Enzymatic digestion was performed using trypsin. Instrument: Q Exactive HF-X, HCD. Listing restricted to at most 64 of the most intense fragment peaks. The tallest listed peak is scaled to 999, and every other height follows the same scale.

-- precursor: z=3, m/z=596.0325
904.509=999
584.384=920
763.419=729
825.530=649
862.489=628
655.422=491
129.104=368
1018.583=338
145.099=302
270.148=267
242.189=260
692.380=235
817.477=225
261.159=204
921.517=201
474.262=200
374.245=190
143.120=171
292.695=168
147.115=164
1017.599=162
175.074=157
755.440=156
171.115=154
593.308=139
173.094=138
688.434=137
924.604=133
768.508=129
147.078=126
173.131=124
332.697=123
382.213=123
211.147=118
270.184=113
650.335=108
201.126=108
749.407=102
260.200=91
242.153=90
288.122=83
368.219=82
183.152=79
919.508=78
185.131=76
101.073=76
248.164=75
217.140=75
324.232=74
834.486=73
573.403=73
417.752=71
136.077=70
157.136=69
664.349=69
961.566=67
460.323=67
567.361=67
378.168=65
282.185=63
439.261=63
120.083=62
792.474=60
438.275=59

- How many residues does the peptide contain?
  It has 17 residues.

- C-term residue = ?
  That is lysine (K).

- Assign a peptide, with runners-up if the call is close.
  1) LVDHQVAVVGIAPLLNK - 99%

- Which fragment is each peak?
  - y1, 147.12
- y2, 261.16
- y3, 374.25
- y5, 584.38
- y5^2, 292.70
- y6, 655.42
- y7, 768.51
- y8, 825.53
- y9, 924.60
- b5, 593.31
- b6, 692.38
- b7, 763.42
- b7^2, 382.21
- b8, 862.49
- b9, 961.57
- b10, 1018.58
- y1-H2O, 129.10
- y5-NH3, 567.36
- internal VA-CO, 143.12
- internal IA-CO, 157.14
- internal VA, 171.12
- internal PL-CO, 183.15
- internal IA, 185.13
- internal PL, 211.15
- internal GIA, 242.15
- internal VAV, 270.18
- internal IAP, 282.19
- internal PLL, 324.23
- internal PLLN, 438.28
- imm Q, 101.07